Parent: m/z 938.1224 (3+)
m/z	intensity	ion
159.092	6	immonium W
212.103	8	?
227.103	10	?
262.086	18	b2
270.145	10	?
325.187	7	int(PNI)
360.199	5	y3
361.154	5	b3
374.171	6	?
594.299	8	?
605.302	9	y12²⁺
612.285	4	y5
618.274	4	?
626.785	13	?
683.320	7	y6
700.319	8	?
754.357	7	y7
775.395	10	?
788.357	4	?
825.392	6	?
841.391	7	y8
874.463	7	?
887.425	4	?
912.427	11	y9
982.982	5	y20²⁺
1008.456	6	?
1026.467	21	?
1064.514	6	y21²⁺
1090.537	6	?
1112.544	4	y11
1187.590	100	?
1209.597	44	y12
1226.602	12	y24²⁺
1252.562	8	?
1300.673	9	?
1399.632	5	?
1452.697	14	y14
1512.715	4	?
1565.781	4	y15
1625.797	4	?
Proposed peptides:
  TC[+57.0215]VPNIYGAGDVIGWPSLASAAHDQGR, probability 0.99
Explained intensity: 41%
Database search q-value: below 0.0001
Measured neutral mass: 2811.345 Da
Order not shown by the fragments: T1-C2, P4-I6, G8-V12, G14-W15, S17-L18, H23-D24, Q25-R27
Another precursor seems to contribute: DIAM[+15.9949]HVAASNPEFLLPSEVSAEAIER (3+, m/z 938.14): y7 775.395, b8 825.392, y8 874.463, b10 1026.467, y10 1090.537, y11 1187.590, b12 1252.562, y12 1300.673, b13 1399.632, b14 1512.715, b15 1625.797

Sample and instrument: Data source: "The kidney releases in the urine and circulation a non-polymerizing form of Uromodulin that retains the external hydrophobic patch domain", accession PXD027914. Sample conditions: organism: Homo sapiens; method: Orbitrap Fusion Lumos, trypsin digest, EThcD. Enzyme used for proteolysis: trypsin. How were the ions fragmented? By HCD.